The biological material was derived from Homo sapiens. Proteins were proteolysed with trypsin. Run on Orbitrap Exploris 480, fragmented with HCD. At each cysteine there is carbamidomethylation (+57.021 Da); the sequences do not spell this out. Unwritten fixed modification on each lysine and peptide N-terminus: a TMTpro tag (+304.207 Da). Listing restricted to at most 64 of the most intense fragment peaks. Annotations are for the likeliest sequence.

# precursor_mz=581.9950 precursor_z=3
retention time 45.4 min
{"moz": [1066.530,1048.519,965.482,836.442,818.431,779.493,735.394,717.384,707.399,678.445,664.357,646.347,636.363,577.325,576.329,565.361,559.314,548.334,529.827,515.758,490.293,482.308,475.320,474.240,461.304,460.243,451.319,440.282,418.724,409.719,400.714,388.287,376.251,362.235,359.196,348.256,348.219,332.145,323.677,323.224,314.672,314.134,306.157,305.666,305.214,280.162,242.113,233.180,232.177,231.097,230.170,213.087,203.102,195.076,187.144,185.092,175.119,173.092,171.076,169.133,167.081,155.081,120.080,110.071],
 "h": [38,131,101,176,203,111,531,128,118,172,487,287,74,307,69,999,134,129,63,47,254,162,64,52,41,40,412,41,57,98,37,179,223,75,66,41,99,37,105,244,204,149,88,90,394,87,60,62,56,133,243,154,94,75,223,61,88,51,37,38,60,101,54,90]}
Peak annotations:
int. AT-18: 155.081
int. AT: 173.092
int. TE-28: 203.102
int. TE-18: 213.087
int. TE: 231.097
whole tag: 305.214
int. TET-18: 314.134
int. TET: 332.145
a1: 348.256
b1: 376.251
y1: 451.319
b2: 490.293
y2-17: 548.334
b3-18: 559.314
y2: 565.361
b3: 577.325
a4: 636.363
b4-18: 646.347
b4: 664.357
y3: 678.445
a5: 707.399
b5-18: 717.384
b5: 735.394
y4: 779.493
b6-18: 818.431
b6: 836.442
b7: 965.482
b8-18: 1048.519
b8: 1066.530
Interpretation: ANSSATETINK (prob. 99%)
PTMs: only the fixed ones | Explained intensity: 66% | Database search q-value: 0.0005 | Measured neutral mass: 1742.963 Da | Residues whose order the peaks leave open: none